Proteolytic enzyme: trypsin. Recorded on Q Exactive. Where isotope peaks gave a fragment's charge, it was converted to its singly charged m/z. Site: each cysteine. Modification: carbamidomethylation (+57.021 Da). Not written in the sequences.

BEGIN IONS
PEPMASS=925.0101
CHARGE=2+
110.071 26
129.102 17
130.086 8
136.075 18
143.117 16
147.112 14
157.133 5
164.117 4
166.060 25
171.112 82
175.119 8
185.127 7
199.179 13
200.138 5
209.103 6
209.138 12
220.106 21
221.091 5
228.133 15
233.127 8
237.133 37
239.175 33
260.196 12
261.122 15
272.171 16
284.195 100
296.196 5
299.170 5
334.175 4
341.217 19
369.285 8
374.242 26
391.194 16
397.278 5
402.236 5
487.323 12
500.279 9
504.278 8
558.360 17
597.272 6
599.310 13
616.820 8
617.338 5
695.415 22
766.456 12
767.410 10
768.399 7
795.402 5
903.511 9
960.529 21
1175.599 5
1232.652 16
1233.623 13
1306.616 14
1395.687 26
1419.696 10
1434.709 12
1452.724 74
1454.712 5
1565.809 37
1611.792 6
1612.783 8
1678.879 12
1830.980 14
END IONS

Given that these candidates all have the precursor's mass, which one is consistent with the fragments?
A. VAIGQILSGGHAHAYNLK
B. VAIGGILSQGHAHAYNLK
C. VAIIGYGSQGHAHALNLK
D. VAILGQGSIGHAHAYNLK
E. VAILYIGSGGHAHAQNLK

The answer is C.

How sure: 0.99
Ions assigned:
  110.071 immonium H
  129.102 y1-H2O
  130.086 y1-NH3
  136.075 immonium Y
  143.117 a2
  147.112 y1
  157.133 internal-AI-CO
  171.112 b2
  185.127 internal-AI
  200.138 internal-LN-CO
  209.103 internal-HA
  221.091 internal-GY
  228.133 internal-LN
  260.196 y2
  284.195 b3
  299.170 internal-ALN
  334.175 internal-IGY
  341.217 internal-LNL
  369.285 a4
  374.242 y3
  391.194 internal-IGYG
  397.278 b4
  487.323 y4
  558.360 y5
  616.820 y12^2
  695.415 y6
  766.456 y7
  795.402 b16^2
  903.511 y8
  960.529 y9
  1175.599 y11
  1232.652 y12
  1395.687 y13
  1434.709 y14-H2O
  1452.724 y14
  1565.809 y15
  1678.879 y16